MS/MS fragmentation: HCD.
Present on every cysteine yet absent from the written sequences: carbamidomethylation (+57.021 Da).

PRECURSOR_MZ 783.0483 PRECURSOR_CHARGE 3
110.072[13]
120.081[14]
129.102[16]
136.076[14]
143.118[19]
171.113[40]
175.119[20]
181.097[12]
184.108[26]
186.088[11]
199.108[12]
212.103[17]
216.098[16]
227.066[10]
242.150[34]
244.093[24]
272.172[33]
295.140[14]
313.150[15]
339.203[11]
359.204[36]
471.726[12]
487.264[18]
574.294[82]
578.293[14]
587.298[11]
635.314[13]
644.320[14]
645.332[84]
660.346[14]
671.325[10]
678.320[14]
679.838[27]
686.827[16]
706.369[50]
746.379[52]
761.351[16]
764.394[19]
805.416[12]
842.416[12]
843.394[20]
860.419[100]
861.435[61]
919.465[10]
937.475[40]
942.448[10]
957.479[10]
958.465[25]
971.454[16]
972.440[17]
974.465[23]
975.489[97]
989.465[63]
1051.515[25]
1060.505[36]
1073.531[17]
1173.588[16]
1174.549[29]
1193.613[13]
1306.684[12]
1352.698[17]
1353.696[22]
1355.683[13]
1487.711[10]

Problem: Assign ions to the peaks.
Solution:
175.119	y(1) +R
272.172	y(2) +P
359.204	y(3) +S
487.264	y(4) +Q
574.294	y(5) +S
645.332	y(6) +A
746.379	y(7) +T
860.419	y(8) +N
989.465	y(9) +E
1060.505	y(10) +A
1174.549	y(11) +N
686.827	y(13)(2+) +PT
212.103	b(2) +NP
660.346	b(6)
975.489	b(9) +SLD
1173.588	b(11) +PT
587.298	b(11)(2+)
644.320	b(12)(2+) +N
679.838	b(13)(2+) +A
1487.711	b(14) +E
842.416	y(8)-18
843.394	y(8)-17
971.454	y(9)-18
972.440	y(9)-17
678.320	y(13)-17(2+)
957.479	b(9)-18
958.465	b(9)-17
578.293	b(11)-18(2+)
635.314	b(12)-18(2+)
671.325	b(13)-17(2+)
184.108	a(2)
171.113	PT-28 internal
181.097	PT-18 internal
186.088	NA internal
199.108	PT internal
216.098	TN internal
244.093	EN internal
295.140	PTN-18 internal
313.150	PTN internal
110.072	imm H

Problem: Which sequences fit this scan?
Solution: NPPTHLSLDPTNAENTASQSPR
Confidence: confident, 98%

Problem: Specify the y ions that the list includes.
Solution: y1, y2, y3, y4, y5, y6, y7, y8, y9, y10, y11 and y13.

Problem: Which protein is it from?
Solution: Death domain-associated protein 6 (DAXX, Q9UER7), residues 159 to 180.

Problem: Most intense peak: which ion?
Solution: m/z 860.419 is identified as y(8), representing the last 8 residues (NTASQSPR), charge 1+.